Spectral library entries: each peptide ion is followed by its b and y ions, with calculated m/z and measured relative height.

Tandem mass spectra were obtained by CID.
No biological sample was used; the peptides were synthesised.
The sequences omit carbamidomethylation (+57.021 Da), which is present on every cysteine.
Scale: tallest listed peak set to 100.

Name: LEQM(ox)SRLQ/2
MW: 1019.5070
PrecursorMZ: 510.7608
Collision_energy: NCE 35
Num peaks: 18
147.076 5 y1
243.134 37 b2
260.160 23 y2
325.668 1 y5^2
371.193 15 b3
381.184 33 b6^2
389.697 100 y6^2
416.262 13 y3
437.726 26 b7^2
454.219 10 y7^2
503.294 28 y4
518.228 5 b4
605.260 4 b5
650.329 32 y5
761.361 55 b6
778.388 62 y6
874.445 48 b7
907.430 3 y7

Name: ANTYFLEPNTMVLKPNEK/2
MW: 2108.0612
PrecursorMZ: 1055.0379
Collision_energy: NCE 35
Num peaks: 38
390.198 2 y3
450.198 2 b4
487.251 25 y4
530.297 1 y9^2
587.318 1 y10^2
597.267 5 b5
615.346 10 y5
635.845 3 y11^2
700.366 1 y12^2
710.351 4 b6
728.430 8 y6
827.499 6 y7
830.442 9 y14^2
839.393 7 b7
860.442 1 b15^2
911.974 8 y15^2
917.464 1 b16^2
936.446 2 b8
958.539 5 y8
962.498 8 y16^2
981.985 2 b17^2
1019.519 5 y17^2
1059.587 1 y9
1151.537 1 b10
1173.630 2 y10
1270.682 100 y11
1282.577 3 b11
1381.646 9 b12
1399.725 30 y12
1494.730 8 b13
1512.809 16 y13
1622.825 4 b14
1659.877 8 y14
1719.877 1 b15
1822.941 1 y15
1833.920 1 b16
1923.988 1 y16
1962.963 1 b17

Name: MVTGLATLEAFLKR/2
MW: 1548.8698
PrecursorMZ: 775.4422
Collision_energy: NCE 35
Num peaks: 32
231.116 1 b2
303.214 3 y2
332.164 2 b3
389.185 3 b4
416.298 7 y3
438.769 1 y7^2
489.293 3 y8^2
502.269 6 b5
524.811 10 y9^2
563.366 16 y4
573.307 7 b6
581.353 5 y10^2
609.864 20 y11^2
634.404 32 y5
660.388 100 y12^2
674.354 4 b7
688.386 1 b13^2
709.922 11 y13^2
763.446 27 y6
787.438 1 b8
876.530 38 y7
916.481 4 b9
977.578 74 y8
987.518 2 b10
1048.615 86 y9
1134.586 2 b11
1161.699 9 y10
1218.720 12 y11
1247.670 2 b12
1319.768 22 y12
1375.765 1 b13
1418.837 1 y13